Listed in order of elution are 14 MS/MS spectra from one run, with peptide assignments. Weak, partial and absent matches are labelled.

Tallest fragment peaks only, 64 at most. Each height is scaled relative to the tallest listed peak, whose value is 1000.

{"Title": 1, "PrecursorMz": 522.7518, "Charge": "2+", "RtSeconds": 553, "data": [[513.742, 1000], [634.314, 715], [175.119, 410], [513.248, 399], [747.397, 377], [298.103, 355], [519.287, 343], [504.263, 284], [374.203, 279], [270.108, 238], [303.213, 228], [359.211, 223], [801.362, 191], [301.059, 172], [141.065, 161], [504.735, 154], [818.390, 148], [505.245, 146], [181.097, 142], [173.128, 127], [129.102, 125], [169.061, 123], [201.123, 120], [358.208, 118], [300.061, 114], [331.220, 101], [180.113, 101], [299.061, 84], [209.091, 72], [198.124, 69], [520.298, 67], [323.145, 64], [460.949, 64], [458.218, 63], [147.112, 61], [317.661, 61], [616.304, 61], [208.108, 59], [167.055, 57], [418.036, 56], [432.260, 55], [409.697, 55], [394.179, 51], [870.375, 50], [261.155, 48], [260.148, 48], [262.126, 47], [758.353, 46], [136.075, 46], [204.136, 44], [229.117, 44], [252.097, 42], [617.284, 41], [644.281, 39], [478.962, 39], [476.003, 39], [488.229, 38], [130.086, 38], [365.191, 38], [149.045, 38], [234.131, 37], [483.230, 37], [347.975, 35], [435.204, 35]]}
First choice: N(-nh3)AELDSEKR 75%
Neutral mass: 1043.489 Da
Fragment matches: a2+ (141.065), b2+ (169.061), y1+ (175.119), LD-CO internal (201.123), LD internal (229.117), y4++ (260.148), a3+ (270.108), b3+ (298.103), y2+ (303.213), y5++ (317.661), y6++ (374.203), y3+ (432.260), parent-H2O++ (513.742), y4+ (519.287), y5-H2O+ (616.304), y5-NH3+ (617.284), y5+ (634.314), y6+ (747.397), b8+ (870.375)

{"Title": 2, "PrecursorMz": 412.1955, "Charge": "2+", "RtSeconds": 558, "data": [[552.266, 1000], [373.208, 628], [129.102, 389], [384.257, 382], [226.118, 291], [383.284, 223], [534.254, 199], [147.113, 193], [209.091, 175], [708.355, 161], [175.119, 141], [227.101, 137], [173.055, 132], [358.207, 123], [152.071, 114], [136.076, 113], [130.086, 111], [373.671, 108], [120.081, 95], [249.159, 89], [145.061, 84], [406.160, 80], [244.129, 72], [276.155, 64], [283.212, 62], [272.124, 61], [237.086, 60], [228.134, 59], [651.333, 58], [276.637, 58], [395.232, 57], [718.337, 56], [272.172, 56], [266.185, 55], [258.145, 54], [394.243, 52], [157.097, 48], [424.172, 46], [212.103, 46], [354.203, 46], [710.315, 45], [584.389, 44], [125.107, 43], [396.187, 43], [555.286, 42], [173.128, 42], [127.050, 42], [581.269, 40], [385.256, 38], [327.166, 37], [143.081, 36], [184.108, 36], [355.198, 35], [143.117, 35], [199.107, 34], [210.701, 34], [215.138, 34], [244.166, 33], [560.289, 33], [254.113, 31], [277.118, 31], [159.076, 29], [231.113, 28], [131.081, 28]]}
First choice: unidentified
Neutral mass: 822.376 Da

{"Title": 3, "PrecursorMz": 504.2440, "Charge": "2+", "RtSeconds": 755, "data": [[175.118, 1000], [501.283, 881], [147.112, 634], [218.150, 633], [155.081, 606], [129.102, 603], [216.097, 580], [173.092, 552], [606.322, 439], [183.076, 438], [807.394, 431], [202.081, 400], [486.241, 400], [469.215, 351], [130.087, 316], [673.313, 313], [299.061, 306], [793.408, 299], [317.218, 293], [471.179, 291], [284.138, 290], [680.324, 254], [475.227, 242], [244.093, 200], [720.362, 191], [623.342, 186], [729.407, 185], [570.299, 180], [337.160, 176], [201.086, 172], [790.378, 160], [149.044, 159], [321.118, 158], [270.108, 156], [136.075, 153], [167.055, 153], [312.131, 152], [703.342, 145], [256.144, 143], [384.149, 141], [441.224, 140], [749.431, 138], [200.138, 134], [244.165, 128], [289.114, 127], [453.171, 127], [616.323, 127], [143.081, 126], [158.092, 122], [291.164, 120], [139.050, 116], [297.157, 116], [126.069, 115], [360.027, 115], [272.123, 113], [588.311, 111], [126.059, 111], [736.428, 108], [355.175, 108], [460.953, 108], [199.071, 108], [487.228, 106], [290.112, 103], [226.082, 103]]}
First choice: EASNSW(ox)VAK 75%
Neutral mass: 1006.473 Da
Fragment matches: y1-H2O+ (129.102), y1-NH3+ (130.087), y1+ (147.112), a2+ (173.092), b2-H2O+ (183.076), y2-H2O+ (200.138), b2+ (201.086), y2+ (218.150), b3-H2O+ (270.108), SNS internal (289.114), y3+ (317.218), b4-H2O+ (384.149), b5-H2O+ (471.179), y4-H2O+ (501.283), y5-H2O+ (588.311), y5+ (606.322), y6-NH3+ (703.342), y6+ (720.362), y7-NH3+ (790.378), y7+ (807.394)

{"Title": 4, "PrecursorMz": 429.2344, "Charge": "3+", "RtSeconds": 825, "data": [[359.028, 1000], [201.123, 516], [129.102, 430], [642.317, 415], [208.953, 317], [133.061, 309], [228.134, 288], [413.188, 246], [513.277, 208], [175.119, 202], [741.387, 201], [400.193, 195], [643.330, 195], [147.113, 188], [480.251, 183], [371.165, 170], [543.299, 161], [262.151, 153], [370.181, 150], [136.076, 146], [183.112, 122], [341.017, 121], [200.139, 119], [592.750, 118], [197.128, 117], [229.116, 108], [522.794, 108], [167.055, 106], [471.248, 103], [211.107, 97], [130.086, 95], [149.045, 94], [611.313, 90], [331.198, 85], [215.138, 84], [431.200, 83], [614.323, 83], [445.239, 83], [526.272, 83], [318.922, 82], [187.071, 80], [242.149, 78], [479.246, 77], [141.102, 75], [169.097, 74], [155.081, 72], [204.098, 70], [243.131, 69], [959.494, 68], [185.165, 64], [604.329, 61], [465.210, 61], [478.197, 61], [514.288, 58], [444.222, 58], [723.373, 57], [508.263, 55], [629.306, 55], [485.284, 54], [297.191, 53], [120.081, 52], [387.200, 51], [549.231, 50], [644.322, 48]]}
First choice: VQVPAKW(diox)NPSK 40%
Neutral mass: 1284.681 Da
Fragment matches: y1-H2O+ (129.102), y1-NH3+ (130.086), y1+ (147.113), a2+ (200.139), b2-NH3+ (211.107), b2+ (228.134), y3+ (331.198), y6-H2O++ (387.200), y4+ (445.239), y8-H2O++ (471.248), y8++ (480.251), y8+ (959.494)

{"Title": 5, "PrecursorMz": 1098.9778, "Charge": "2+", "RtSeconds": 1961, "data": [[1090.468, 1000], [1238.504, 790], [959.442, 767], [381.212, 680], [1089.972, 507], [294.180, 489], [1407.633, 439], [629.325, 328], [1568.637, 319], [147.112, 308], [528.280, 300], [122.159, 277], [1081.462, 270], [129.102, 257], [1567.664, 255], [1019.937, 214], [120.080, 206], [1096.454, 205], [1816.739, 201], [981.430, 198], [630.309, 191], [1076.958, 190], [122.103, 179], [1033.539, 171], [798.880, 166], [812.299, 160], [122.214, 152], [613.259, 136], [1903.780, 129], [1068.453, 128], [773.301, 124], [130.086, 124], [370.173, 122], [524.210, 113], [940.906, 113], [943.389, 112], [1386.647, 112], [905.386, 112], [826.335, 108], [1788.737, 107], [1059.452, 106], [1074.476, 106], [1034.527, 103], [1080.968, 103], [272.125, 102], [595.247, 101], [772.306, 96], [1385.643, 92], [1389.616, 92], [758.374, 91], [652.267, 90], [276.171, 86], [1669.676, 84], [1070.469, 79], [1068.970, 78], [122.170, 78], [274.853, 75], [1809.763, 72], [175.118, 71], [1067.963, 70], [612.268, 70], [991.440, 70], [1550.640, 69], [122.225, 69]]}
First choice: none found
Neutral mass: 2195.941 Da

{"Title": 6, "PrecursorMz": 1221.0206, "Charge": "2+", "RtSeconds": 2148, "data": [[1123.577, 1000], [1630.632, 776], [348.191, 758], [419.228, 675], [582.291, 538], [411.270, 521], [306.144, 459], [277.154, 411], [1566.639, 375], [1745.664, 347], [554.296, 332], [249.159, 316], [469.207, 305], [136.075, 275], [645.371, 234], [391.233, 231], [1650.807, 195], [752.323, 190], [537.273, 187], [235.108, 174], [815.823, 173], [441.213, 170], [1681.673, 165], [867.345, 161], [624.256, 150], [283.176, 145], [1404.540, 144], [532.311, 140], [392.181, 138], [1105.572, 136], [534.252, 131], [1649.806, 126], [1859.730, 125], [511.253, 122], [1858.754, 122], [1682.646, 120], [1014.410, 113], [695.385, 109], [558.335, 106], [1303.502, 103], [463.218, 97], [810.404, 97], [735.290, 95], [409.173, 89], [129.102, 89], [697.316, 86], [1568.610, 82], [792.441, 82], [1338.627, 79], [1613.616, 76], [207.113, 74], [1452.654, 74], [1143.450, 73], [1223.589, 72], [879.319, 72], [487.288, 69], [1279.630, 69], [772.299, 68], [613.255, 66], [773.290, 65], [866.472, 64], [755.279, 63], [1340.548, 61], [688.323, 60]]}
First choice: IYAAYIDPETC(cam)EFDQSQM(ox)DK isolated at M+1 99%
Molecular formula: C105H154N24O39S2 | Calculated monoisotopic mass: 2439.0246 Da | Bond coverage: 14 of 19 | Neutral mass: 2440.027 Da (M+1 peak) | Order not shown by the fragments: I1-Y2, P8-E9, S16-Q17, M18-K20
Fragment matches: y1-H2O+ (129.102), imm Y (136.075), YA-CO internal (207.113), YA internal (235.108), a2+ (249.159), b2+ (277.154), YAA internal (306.144), b3+ (348.191), a4+ (391.233), YID internal (392.181), y3+ (409.173), b4+ (419.228), AYID internal (463.218), YAAY internal (469.207), a5+ (554.296), b5+ (582.291), y5+ (624.256), y6-CH4SO+ (688.323), b6+ (695.385), y6-NH3+ (735.290), y6+ (752.323), b7+ (810.404), y13++ (815.823), y7+ (867.345), y8+ (1014.410), y9+ (1143.450), y10+ (1303.502), y11-CH4SO+ (1340.548), y11+ (1404.540), y13-CH4SO+ (1566.639), y13-NH3+ (1613.616), y13+ (1630.632), y14+ (1745.664), y15+ (1858.754)

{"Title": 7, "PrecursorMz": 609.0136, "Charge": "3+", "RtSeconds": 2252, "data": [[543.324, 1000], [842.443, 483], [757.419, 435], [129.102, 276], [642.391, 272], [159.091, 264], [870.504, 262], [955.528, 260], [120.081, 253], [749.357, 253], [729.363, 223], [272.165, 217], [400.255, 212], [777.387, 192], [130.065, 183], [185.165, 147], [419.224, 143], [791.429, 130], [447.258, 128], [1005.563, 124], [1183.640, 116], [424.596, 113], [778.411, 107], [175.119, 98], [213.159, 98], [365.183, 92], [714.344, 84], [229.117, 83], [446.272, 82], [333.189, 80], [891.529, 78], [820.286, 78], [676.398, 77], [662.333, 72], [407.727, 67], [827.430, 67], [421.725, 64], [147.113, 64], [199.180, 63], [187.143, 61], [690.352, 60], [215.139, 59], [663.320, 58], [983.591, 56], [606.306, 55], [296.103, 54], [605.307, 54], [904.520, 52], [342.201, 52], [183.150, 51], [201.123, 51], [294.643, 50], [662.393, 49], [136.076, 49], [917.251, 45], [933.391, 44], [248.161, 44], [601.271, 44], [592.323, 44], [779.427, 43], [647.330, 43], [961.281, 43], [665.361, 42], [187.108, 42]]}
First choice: KPAM(ox)K(fo)EIIIDVPLASR 80%; KP(ox)AMK(fo)EIIIDVPLASR 5%
Neutral mass: 1824.019 Da
Fragment matches (top candidate): y1+ (175.119), ID-CO internal (201.123), ID internal (229.117), y5++ (272.165), y3+ (333.189), IID internal (342.201), b6++ (365.183), b7++ (421.725), y4+ (446.272), y5+ (543.324), b10++ (592.323), y6+ (642.391), b6-CH4SO+ (665.361), PAM(ox)K(fo)EI internal (714.344), b6+ (729.363), y7+ (757.419), y14-H2O++ (791.429), b7+ (842.443), y8+ (870.504), b8-CH4SO+ (891.529), b8+ (955.528), y9+ (983.591), b10+ (1183.640)

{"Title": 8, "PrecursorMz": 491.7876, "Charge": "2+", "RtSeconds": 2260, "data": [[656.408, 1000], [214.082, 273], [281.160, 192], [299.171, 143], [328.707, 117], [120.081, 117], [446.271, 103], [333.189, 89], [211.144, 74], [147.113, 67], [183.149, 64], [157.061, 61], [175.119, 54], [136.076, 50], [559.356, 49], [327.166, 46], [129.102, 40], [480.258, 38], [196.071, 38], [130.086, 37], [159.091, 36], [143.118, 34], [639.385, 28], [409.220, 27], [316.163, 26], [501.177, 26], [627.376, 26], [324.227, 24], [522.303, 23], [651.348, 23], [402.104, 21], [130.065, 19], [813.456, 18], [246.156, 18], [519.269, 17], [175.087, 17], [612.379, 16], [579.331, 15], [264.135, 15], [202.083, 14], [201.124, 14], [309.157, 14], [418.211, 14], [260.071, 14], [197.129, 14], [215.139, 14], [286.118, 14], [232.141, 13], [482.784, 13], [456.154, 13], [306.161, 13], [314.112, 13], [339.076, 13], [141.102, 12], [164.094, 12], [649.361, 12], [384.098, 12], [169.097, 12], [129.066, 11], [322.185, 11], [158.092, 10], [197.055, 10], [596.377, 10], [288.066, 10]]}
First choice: (fo)-QGIPLITGR 90%
Molecular formula: C43H75N13O13 | Calculated monoisotopic mass: 981.5607 Da | Bond coverage: 8 of 8 | Neutral mass: 981.561 Da | Order not shown by the fragments: none
Fragment matches: a1+ (129.066), b1+ (157.061), y1-NH3+ (158.092), y1+ (175.119), IP-CO internal (183.149), b2-H2O+ (196.071), b2-NH3+ (197.055), IT-H2O internal (197.129), IP internal (211.144), b2+ (214.082), IT internal (215.139), y2+ (232.141), a3+ (299.171), b3-H2O+ (309.157), y3-NH3+ (316.163), IPL internal (324.227), b3+ (327.166), y6++ (328.707), y3+ (333.189), y4+ (446.271), parent-H2O++ (482.784), y5+ (559.356), y6-NH3+ (639.385), y6+ (656.408)

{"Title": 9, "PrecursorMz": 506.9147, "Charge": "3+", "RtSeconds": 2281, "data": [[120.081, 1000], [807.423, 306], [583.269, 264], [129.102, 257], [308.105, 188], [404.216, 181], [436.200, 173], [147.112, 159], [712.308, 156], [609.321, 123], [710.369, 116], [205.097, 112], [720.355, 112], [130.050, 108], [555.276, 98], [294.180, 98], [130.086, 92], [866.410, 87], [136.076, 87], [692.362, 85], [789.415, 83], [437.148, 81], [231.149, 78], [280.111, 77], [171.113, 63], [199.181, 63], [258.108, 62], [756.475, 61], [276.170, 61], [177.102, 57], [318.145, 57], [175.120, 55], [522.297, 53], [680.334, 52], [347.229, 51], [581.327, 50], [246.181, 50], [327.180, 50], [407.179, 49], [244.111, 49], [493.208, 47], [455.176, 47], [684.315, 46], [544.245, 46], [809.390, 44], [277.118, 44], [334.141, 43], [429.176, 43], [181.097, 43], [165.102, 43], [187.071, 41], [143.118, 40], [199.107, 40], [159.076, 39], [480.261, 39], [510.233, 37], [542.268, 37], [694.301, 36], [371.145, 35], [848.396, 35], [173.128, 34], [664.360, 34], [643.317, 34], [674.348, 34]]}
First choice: KFC(cam)FEPTS(fo)FTVK 60%; KFC(cam)FEPT(fo)SFTVK 10%; KFC(cam)FEPTSFT(fo)VK 10%
Neutral mass: 1517.722 Da
Fragment matches (top candidate): imm F (120.081), y1-H2O+ (129.102), y1-NH3+ (130.086), y1+ (147.112), PT-CO internal (171.113), PT-H2O internal (181.097), PT internal (199.107), y2+ (246.181), b2+ (276.170), FE internal (277.118), FC(cam)-CO internal (280.111), FC(cam) internal (308.105), y3+ (347.229), y7++ (404.216), b3+ (436.200), C(cam)FE internal (437.148), FC(cam)F internal (455.176), y9++ (542.268), a4+ (555.276), b4+ (583.269), y5+ (609.321), a5+ (684.315), y6-H2O+ (692.362), b5-H2O+ (694.301), y6+ (710.369), b5+ (712.308), y7-H2O+ (789.415), y7+ (807.423)

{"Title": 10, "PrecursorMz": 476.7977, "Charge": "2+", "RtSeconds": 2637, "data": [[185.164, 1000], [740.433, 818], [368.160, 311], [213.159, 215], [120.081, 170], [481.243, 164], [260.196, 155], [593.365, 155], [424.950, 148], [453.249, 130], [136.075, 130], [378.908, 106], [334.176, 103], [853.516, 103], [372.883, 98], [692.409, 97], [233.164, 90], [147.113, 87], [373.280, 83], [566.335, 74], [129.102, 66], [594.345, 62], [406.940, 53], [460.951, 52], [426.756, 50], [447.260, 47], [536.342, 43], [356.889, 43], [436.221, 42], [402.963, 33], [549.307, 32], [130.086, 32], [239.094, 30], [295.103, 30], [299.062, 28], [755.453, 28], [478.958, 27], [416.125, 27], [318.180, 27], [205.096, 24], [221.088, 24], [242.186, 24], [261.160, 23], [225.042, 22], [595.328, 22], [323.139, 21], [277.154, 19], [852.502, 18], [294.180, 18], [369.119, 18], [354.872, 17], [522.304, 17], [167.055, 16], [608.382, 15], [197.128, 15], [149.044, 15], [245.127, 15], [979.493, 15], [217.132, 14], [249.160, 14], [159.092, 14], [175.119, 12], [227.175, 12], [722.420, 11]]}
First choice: VIFGYLLK 99%
Molecular formula: C49H77N9O10 | Calculated monoisotopic mass: 951.5793 Da | Bond coverage: 7 of 7 | Neutral mass: 951.581 Da | Order not shown by the fragments: none
Fragment matches: imm F (120.081), y1-H2O+ (129.102), y1-NH3+ (130.086), imm Y (136.075), y1+ (147.113), a2+ (185.164), FG internal (205.096), b2+ (213.159), LL internal (227.175), IF-CO internal (233.164), y2-H2O+ (242.186), YL-CO internal (249.160), y2+ (260.196), IF internal (261.160), YL internal (277.154), IFG internal (318.180), GYL internal (334.176), FGY internal (368.160), y3+ (373.280), GYLL internal (447.260), IFGY internal (481.243), y4+ (536.342), y5+ (593.365), y6+ (740.433), y7+ (853.516)

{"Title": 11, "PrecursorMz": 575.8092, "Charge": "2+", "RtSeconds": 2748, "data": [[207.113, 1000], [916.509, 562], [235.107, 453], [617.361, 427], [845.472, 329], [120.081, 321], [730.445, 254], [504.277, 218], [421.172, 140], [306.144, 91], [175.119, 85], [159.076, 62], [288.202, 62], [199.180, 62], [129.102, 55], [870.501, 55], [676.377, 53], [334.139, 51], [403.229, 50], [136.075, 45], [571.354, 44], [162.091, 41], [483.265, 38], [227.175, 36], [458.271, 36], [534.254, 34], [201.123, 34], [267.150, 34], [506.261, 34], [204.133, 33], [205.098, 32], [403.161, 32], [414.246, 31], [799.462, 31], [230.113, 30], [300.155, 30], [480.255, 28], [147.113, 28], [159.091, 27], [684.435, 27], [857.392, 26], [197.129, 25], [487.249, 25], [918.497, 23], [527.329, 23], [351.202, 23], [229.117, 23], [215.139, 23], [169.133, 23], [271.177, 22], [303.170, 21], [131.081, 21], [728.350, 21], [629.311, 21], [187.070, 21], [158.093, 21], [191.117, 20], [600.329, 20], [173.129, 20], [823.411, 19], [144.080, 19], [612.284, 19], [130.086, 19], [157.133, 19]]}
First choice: SFADIITS(fo)IR 90%
Molecular formula: C51H83N13O17 | Calculated monoisotopic mass: 1149.6030 Da | Bond coverage: 8 of 9 | Neutral mass: 1149.604 Da | Order not shown by the fragments: S1-F2
Fragment matches: imm F (120.081), y1-NH3+ (158.093), AD-CO internal (159.076), y1+ (175.119), AD internal (187.070), IT-H2O internal (197.129), II-CO internal (199.180), DI-CO internal (201.123), a2+ (207.113), IT internal (215.139), II internal (227.175), DI internal (229.117), b2+ (235.107), y2-NH3+ (271.177), y2+ (288.202), ADI internal (300.155), b3+ (306.144), FAD internal (334.139), b4-H2O+ (403.161), y3+ (403.229), b4+ (421.172), y4-NH3+ (487.249), y4+ (504.277), a5+ (506.261), b5+ (534.254), y5-NH3+ (600.329), y5+ (617.361), y6+ (730.445), y7+ (845.472), y8+ (916.509)

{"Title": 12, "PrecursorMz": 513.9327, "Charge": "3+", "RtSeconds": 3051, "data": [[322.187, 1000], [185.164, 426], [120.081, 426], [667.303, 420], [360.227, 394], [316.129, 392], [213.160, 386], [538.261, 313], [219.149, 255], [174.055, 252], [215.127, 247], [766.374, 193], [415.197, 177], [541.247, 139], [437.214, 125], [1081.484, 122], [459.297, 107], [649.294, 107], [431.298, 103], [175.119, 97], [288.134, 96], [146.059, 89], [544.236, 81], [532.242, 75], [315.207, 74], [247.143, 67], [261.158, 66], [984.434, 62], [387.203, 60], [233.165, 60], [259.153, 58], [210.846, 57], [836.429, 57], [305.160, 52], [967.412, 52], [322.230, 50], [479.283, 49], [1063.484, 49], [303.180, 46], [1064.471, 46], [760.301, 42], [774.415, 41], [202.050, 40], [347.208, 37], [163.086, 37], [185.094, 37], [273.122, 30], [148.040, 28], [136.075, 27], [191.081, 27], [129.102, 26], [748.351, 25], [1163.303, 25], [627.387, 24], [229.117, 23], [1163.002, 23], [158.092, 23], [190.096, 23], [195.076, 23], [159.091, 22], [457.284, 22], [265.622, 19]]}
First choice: VLFVPW(diox)VETDFR 90%
Molecular formula: C74H106N16O20 | Calculated monoisotopic mass: 1538.7769 Da | Bond coverage: 10 of 11 | Neutral mass: 1538.776 Da | Order not shown by the fragments: V1-L2
Fragment matches: imm F (120.081), y1-NH3+ (158.092), imm W (159.091), y1+ (175.119), a2+ (185.164), b2+ (213.160), FV-CO internal (219.149), VE internal (229.117), LF-CO internal (233.165), FV internal (247.143), LF internal (261.158), PW(diox)-CO internal (288.134), y2-NH3+ (305.160), PW(diox) internal (316.129), y2+ (322.187), b3+ (360.227), VPW(diox) internal (415.197), a4+ (431.298), y3+ (437.214), b4+ (459.297), y8-H2O++ (532.242), y4+ (538.261), y8++ (541.247), PW(diox)VE internal (544.236), y5-H2O+ (649.294), y5+ (667.303), y6+ (766.374), b6+ (774.415), y7-NH3+ (967.412), y7+ (984.434), y8-H2O+ (1063.484), y8-NH3+ (1064.471), y8+ (1081.484)

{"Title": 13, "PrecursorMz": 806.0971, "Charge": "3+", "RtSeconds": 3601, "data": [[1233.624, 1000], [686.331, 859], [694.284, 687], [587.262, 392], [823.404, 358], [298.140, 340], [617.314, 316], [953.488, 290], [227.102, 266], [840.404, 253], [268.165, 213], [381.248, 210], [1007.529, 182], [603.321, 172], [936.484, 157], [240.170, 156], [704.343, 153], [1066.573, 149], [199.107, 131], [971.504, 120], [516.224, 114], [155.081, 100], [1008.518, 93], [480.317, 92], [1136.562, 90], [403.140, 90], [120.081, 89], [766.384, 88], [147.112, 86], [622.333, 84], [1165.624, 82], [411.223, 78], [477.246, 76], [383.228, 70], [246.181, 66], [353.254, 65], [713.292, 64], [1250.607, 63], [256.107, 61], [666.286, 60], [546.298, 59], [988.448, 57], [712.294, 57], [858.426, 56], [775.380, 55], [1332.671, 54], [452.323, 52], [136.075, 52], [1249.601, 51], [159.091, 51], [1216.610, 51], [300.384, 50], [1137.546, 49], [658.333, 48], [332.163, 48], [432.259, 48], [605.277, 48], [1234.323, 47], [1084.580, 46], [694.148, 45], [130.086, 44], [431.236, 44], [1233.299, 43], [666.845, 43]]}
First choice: W(ox)AM(ox)LAVPGILVPEALGYGNWVK 70%
Neutral mass: 2415.269 Da
Fragment matches: y1-NH3+ (130.086), imm Y (136.075), y1+ (147.112), PG internal (155.081), imm W (159.091), PE-CO internal (199.107), PE internal (227.102), y2+ (246.181), b2-H2O+ (256.107), AVP internal (268.165), PEA internal (298.140), AM(ox)L internal (332.163), LAVP internal (381.248), b3-H2O+ (403.140), PEAL internal (411.223), y3+ (432.259), PGILV internal (480.317), b4-H2O+ (516.224), y4+ (546.298), b5-H2O+ (587.262), y5+ (603.321), b5+ (605.277), y11++ (617.314), y12-NH3++ (658.333), y12++ (666.845), b6-H2O+ (686.331), b6+ (704.343), y6+ (766.384), y7+ (823.404), b8-H2O+ (840.404), b8+ (858.426), y8+ (936.484), b9-H2O+ (953.488), b9+ (971.504), y9+ (1007.529), b10-H2O+ (1066.573), b10+ (1084.580), y10+ (1136.562), b11-H2O+ (1165.624), y11-NH3+ (1216.610), y11+ (1233.624), y12+ (1332.671)

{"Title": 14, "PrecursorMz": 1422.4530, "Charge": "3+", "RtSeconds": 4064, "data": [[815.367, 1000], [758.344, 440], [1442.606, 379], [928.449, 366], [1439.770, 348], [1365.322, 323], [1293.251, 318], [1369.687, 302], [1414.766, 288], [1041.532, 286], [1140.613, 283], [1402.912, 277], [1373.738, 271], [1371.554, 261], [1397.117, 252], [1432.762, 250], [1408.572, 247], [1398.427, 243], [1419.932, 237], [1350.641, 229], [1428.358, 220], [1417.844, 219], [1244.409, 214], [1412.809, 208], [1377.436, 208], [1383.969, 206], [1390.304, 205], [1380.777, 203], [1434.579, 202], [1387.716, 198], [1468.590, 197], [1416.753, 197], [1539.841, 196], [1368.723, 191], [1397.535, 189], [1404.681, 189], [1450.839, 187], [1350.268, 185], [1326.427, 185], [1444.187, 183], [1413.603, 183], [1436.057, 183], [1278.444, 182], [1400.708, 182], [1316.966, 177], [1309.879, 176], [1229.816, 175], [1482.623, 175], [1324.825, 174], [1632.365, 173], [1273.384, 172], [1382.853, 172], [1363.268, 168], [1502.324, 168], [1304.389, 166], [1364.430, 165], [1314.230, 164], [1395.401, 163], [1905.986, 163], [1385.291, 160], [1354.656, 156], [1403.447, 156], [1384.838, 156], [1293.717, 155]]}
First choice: TGALLLDGNTLNYFGKNIPINLVLAVVAEVVLLGGAEYYR isolated at M+2 85%
Molecular formula: C198H316N48O56 | Calculated monoisotopic mass: 4262.3355 Da | Bond coverage: 10 of 39 | Neutral mass: 4264.337 Da (M+2 peak) | Order not shown by the fragments: T1-K16, N17-I18, P19-V26, E29-V30, G35-R40
Fragment matches: y6+ (758.344), y7+ (815.367), y8+ (928.449), y9+ (1041.532), y10+ (1140.613), y24++ (1293.251), b26++ (1363.268), y12+ (1368.723), b27++ (1412.809), y13+ (1439.770), y27-NH3++ (1450.839), b18+ (1905.986)

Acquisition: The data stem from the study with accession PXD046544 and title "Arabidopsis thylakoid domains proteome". Sample from Arabidopsis thaliana. Conditions of this sample: strain: Col-0; genotype: wild type; material: thylakoid grana fraction. Cleavage enzyme: trypsin. Which instrument and fragmentation? Q Exactive and HCD.